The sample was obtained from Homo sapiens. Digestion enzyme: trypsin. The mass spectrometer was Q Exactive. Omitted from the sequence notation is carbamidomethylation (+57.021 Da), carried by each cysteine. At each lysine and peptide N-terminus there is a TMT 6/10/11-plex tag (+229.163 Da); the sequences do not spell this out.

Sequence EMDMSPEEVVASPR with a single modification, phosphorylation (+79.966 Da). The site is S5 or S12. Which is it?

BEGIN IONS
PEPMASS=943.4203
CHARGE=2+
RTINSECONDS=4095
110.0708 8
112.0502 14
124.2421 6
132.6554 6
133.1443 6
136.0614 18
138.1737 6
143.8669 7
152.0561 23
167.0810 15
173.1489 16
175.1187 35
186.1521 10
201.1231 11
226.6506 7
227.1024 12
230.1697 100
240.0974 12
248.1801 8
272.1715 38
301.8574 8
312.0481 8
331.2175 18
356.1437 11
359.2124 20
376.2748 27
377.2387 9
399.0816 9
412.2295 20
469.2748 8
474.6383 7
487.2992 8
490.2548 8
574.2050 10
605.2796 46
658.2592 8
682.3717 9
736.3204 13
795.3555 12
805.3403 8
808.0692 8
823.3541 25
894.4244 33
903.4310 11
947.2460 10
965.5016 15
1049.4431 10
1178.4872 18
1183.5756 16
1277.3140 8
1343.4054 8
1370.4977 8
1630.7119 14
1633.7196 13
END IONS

Localized to S12: EMDMSPEEVVAS[Phospho]PR. Checked against b5 at 823.3541, b7 at 1049.4431 and b8 at 1178.4872: S12 fits, no fit for S5.

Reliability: almost certain
Fragment annotation:
175.1187: y1
230.1697: intact tag
272.1715: y2
331.2175: a1
356.1437: int PEE
359.2124: b1
412.2295: y4-H3PO4
490.2548: b2
605.2796: b3
736.3204: b4
795.3555: a5
805.3403: b5-H2O
823.3541: b5
894.4244: p-H3PO4^2
965.5016: y9-H3PO4
1049.4431: b7
1178.4872: b8
1183.5756: y11-H3PO4